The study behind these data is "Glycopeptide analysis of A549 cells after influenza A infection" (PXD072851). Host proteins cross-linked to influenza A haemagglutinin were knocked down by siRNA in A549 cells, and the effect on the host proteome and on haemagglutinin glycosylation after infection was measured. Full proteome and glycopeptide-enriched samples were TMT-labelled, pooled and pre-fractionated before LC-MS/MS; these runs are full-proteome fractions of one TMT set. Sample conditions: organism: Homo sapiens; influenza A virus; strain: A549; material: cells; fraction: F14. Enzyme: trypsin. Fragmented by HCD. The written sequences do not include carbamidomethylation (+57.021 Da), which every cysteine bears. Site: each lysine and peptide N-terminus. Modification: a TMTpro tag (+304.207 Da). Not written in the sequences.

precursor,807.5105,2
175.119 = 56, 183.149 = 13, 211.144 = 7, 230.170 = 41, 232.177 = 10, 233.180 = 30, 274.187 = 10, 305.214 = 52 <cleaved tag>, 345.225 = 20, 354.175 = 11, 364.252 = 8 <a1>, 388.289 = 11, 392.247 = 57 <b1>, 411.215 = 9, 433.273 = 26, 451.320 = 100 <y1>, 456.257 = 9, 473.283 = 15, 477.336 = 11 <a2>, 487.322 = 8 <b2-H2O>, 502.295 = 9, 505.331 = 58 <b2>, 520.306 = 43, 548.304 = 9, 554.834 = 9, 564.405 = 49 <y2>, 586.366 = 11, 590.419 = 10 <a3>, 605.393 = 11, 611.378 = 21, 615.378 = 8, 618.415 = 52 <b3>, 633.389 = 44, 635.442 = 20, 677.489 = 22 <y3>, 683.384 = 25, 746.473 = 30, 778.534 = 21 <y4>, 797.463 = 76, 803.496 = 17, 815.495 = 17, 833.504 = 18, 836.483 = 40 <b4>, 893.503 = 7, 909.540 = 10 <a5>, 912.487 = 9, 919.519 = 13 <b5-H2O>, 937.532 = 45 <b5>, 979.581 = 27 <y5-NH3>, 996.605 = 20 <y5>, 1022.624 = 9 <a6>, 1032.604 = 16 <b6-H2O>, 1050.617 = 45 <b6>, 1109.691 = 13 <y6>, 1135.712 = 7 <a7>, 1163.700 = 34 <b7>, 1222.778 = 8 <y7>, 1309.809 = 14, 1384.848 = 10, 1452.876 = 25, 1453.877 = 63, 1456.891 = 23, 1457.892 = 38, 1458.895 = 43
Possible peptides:
#1 SLIW[Dioxidation]TLLK (0.90)
Elemental formula: C64[13C]14H130N12[15N]4O19
Mass error: +0.9 ppm
Intensity explained: 46%
Protein: Oxysterol-binding protein-related protein 8 (OSBPL8, Q9BZF1)
Position in protein: 405-412
Measured neutral mass: 1613.006 Da